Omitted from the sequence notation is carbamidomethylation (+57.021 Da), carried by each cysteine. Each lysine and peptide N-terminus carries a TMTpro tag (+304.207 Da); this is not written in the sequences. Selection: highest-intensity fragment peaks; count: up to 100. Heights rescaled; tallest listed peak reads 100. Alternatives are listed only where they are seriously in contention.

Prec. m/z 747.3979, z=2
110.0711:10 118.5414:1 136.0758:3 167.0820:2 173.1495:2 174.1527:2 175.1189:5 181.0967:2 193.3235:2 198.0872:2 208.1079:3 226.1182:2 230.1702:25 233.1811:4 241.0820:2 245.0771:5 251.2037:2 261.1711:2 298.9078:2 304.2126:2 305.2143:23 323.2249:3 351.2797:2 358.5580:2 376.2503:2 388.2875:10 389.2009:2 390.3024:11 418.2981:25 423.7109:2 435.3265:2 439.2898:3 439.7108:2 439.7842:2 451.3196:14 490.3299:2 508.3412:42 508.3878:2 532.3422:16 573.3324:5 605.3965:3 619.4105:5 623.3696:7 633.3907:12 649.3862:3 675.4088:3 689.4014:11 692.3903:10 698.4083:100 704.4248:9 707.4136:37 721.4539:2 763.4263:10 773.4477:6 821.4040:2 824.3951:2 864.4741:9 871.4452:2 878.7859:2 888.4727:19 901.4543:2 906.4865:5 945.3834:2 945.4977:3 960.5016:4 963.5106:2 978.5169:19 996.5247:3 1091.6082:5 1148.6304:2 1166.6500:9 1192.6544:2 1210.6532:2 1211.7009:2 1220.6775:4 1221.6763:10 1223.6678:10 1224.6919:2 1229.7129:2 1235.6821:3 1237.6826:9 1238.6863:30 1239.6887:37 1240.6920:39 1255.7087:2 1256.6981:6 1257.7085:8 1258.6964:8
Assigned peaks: 451.3196 (y1), 508.3412 (y2), 623.3696 (y3), 418.2981 (b1), 532.3422 (b2), 633.3907 (b3), 704.4248 (b4), 490.3299 (y2-H2O), 692.3903 (y4-H3PO4), 763.4263 (y5-H3PO4), 864.4741 (y6-H3PO4), 978.5169 (y7-H3PO4), 773.4477 (b5-H3PO4), 888.4727 (b6-H3PO4), 945.4977 (b7-H3PO4), 390.3024 (a1), 605.3965 (a3), 698.4083 (prec-H3PO4^2+), 305.2143 (whole tag)
Candidate: INTAS[Phospho]DGK
Match probability: 99%
Modifications: phosphorylation on S5; Calculated mass: 1492.7784 Da; Mass error: +1.9 ppm; Intensity explained: 46%; Bond coverage: 7 of 7; Source protein: Tyrosine-protein kinase ABL1 (ABL1, P00519); Protein's organism: Homo sapiens; Measured neutral mass: 1492.781 Da; Order taken from the database: none

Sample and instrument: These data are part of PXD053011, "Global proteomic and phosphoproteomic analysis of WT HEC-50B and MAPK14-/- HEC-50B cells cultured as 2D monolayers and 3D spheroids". The analysed material came from Homo sapiens. Recorded for this sample: strain: HEC-50B; material: cells; time: 12 days culture; extract: phosphopeptides (Fe-NTA enrichment); mixed conditions: wild type and MAPK14 knockout, 2D monolayer and 3D spheroid; fraction: 1. Peptides were generated by digestion with trypsin. Peptides were fragmented with HCD and the spectra were recorded on Orbitrap Exploris 480.